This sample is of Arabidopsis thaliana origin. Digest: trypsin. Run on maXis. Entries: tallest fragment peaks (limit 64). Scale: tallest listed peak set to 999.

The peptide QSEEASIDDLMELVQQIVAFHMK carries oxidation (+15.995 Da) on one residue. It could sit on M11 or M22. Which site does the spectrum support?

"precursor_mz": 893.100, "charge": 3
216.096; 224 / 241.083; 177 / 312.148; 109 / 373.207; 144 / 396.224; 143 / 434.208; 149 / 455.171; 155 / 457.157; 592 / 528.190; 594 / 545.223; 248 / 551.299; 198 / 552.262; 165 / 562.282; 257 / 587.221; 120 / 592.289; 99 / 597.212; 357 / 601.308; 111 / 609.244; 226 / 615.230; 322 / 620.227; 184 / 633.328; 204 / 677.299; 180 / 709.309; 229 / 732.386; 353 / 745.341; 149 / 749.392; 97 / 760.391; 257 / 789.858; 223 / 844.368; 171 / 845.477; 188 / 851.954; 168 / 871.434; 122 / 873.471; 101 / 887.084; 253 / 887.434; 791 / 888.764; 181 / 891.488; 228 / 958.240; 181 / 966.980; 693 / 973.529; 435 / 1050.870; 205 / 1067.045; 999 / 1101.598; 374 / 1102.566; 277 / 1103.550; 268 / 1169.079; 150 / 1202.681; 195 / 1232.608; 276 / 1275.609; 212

The observation of y6 at 732.386, y8 at 973.529 and y9 at 1101.598 is consistent with M11 and inconsistent with M22. The modification is placed on M11, which gives QSEEASIDDLM[Oxidation]ELVQQIVAFHMK.

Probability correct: 99%
Annotation: {"562.282": "y4", "633.328": "y5", "732.386": "y6", "845.477": "y7", "973.529": "y8", "1101.598": "y9", "551.299": "y9++", "851.954": "y14++", "966.980": "y16++", "1067.045": "y18++", "1102.566": "y19++", "216.096": "b2", "545.223": "b5", "745.341": "b7", "457.157": "b4-NH3", "528.190": "b5-NH3", "615.230": "b6-NH3", "887.084": "prec-H2O+++", "887.434": "prec-NH3+++"}